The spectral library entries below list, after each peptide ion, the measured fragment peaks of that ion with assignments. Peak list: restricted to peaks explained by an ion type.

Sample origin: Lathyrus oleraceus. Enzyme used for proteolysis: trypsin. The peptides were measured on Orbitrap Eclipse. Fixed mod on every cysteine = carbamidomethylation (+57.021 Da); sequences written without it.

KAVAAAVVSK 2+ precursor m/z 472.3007
mz:84.081 int:96 imm(K-17)
mz:101.107 int:4 a(1)
mz:129.102 int:100 y(1)-18
mz:130.086 int:9 y(1)-17
mz:143.118 int:4 int. AV-28
mz:147.113 int:13 y(1)
mz:171.113 int:4 int. AV
mz:172.145 int:1 a(2)
mz:182.129 int:6 b(2)-18
mz:183.113 int:10 b(2)-17
mz:200.140 int:11 b(2)
mz:214.119 int:4 int. AAA
mz:216.135 int:9 y(2)-18
mz:234.145 int:37 y(2)
mz:242.151 int:7 int. AVA
mz:270.182 int:1 int. AVV
mz:271.214 int:3 a(3)
mz:281.198 int:7 b(3)-18
mz:282.182 int:4 b(3)-17
mz:299.209 int:8 b(3)
mz:313.188 int:21 int. AVAA
mz:315.204 int:2 y(3)-18
mz:333.214 int:19 y(3)
mz:341.220 int:5 int. AAVV
mz:342.252 int:1 a(4)
mz:353.219 int:2 b(4)-17
mz:370.246 int:5 b(4)
mz:424.257 int:1 b(5)-17
mz:432.283 int:7 y(4)
mz:441.284 int:4 b(5)
mz:463.296 int:3 precursor-18^2
mz:463.789 int:18 precursor-17^2
mz:495.295 int:3 b(6)-17
mz:503.320 int:7 y(5)
mz:512.321 int:10 b(6)
mz:574.358 int:12 y(6)
mz:583.395 int:2 a(7)
mz:594.364 int:3 b(7)-17
mz:611.389 int:17 b(7)
mz:645.394 int:25 y(7)
mz:710.457 int:6 b(8)
mz:744.463 int:29 y(8)
mz:797.489 int:2 b(9)
mz:815.499 int:26 y(9)
Confidence in the match: almost certain, 99%

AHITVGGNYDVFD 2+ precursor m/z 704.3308
mz:120.080 int:100 imm(F)
mz:136.075 int:21 imm(Y)
mz:172.071 int:3 int. GN
mz:201.124 int:3 int. TV
mz:209.103 int:14 b(2)
mz:215.139 int:3 int. IT
mz:219.149 int:5 int. VF-28
mz:247.144 int:4 int. VF
mz:278.114 int:2 int. NY
mz:279.098 int:9 int. YD
mz:281.113 int:58 y(2)
mz:322.187 int:16 b(3)
mz:405.225 int:9 b(4)-18
mz:423.235 int:12 b(4)
mz:450.163 int:2 int. GNYD
mz:457.231 int:6 b(9)^2
mz:494.310 int:2 a(5)
mz:504.294 int:23 b(5)-18
mz:505.739 int:3 b(10)-18^2
mz:506.229 int:7 b(10)-17^2
mz:514.744 int:8 b(10)^2
mz:522.304 int:14 b(5)
mz:579.326 int:9 b(6)
mz:636.347 int:8 b(7)
mz:722.395 int:4 a(8)
mz:733.361 int:3 b(8)-17
mz:750.390 int:35 b(8)
mz:885.459 int:3 a(9)
mz:913.451 int:11 b(9)
mz:1010.469 int:5 b(10)-18
mz:1011.453 int:8 b(10)-17
mz:1028.478 int:84 b(10)
mz:1099.550 int:10 a(11)
mz:1109.541 int:4 b(11)-18
mz:1110.521 int:3 b(11)-17
mz:1127.547 int:42 b(11)
Confidence in the match: almost certain, 99%

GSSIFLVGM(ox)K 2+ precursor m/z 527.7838
mz:84.081 int:21 imm(K-17)
mz:86.096 int:64 imm(L/I)
mz:117.066 int:7 a(2)
mz:120.081 int:100 imm(F)
mz:129.102 int:41 y(1)-18
mz:130.086 int:16 y(1)-17
mz:145.061 int:4 b(2)
mz:147.113 int:23 y(1)
mz:173.129 int:29 int. SI-28
mz:201.124 int:11 int. SI
mz:214.082 int:25 b(3)-18
mz:233.165 int:12 int. IF-28
mz:261.160 int:11 int. IF
mz:287.172 int:18 y(3)-64
mz:294.148 int:8 y(2)
mz:327.166 int:8 b(4)-18
mz:351.170 int:42 y(3)
mz:355.700 int:5 y(6)^2
mz:374.241 int:4 int. IFL
mz:386.240 int:20 y(4)-64
mz:450.238 int:35 y(4)
mz:499.324 int:20 y(5)-64
mz:563.323 int:39 y(5)
mz:646.390 int:74 y(6)-64
mz:710.391 int:79 y(6)
mz:759.477 int:10 y(7)-64
mz:823.473 int:10 y(7)
mz:846.509 int:7 y(8)-64
mz:910.503 int:6 y(8)
Confidence in the match: almost certain, 99%

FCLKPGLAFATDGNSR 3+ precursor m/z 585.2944
mz:120.080 int:100 imm(F)
mz:155.081 int:5 int. PG
mz:175.119 int:7 y(1)
mz:191.117 int:18 int. AF-28
mz:219.112 int:6 int. AF
mz:242.186 int:6 int. LK
mz:262.151 int:4 y(2)
mz:268.165 int:10 int. PGL
mz:280.111 int:5 a(2)
mz:308.106 int:28 b(2)
mz:325.149 int:4 y(6)^2
mz:339.203 int:17 int. PGLA
mz:351.662 int:5 y(7)-18^2
mz:396.261 int:4 int. LKPG
mz:421.193 int:10 b(3)
mz:425.195 int:6 y(8)-18^2
mz:433.215 int:62 y(4)
mz:444.243 int:7 b(8)^2
mz:486.273 int:7 int. PGLAF
mz:548.243 int:43 y(5)
mz:557.308 int:4 int. PGLAFA
mz:594.292 int:4 y(12)-18^2
mz:603.301 int:8 y(12)^2
mz:631.275 int:3 y(6)-18
mz:649.291 int:84 y(6)
mz:667.349 int:6 y(13)^2
mz:702.316 int:11 y(7)-18
mz:720.328 int:65 y(7)
mz:816.445 int:10 b(7)
mz:849.387 int:7 y(8)-18
mz:859.484 int:3 a(8)
mz:867.395 int:32 y(8)
mz:887.481 int:35 b(8)
mz:920.428 int:4 y(9)-18
mz:938.433 int:10 y(9)
mz:1034.547 int:6 b(9)
mz:1205.589 int:15 y(12)
Confidence in the match: almost certain, 99%

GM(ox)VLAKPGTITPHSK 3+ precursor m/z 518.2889
mz:110.071 int:3 imm(H)
mz:129.102 int:54 y(1)-18
mz:130.086 int:3 y(1)-17
mz:141.066 int:16 b(2)-64
mz:147.113 int:4 y(1)
mz:185.165 int:10 int. VL-28
mz:200.139 int:24 int. AK
mz:205.064 int:34 b(2)
mz:213.160 int:9 int. VL
mz:215.139 int:3 int. TI
mz:234.145 int:10 y(2)
mz:235.119 int:7 int. PH
mz:240.135 int:4 b(3)-64
mz:284.197 int:4 int. VLA
mz:304.133 int:13 b(3)
mz:313.225 int:3 int. LAK
mz:371.205 int:7 y(3)
mz:450.247 int:5 y(4)-18
mz:460.255 int:7 y(9)-18^2
mz:468.257 int:27 y(4)
mz:496.957 int:22 precursor-64^3
mz:524.302 int:4 y(10)-18^2
mz:533.308 int:20 y(10)^2
mz:568.826 int:11 y(11)^2
mz:569.307 int:11 y(5)
mz:625.368 int:19 y(12)^2
mz:665.896 int:6 y(13)-18^2
mz:674.902 int:36 y(13)^2
mz:682.391 int:6 y(6)
mz:783.438 int:5 y(7)
mz:840.458 int:10 y(8)
mz:919.498 int:13 y(9)-18
mz:937.510 int:100 y(9)
mz:1065.601 int:3 y(10)
mz:1136.643 int:4 y(11)
Confidence in the match: almost certain, 99%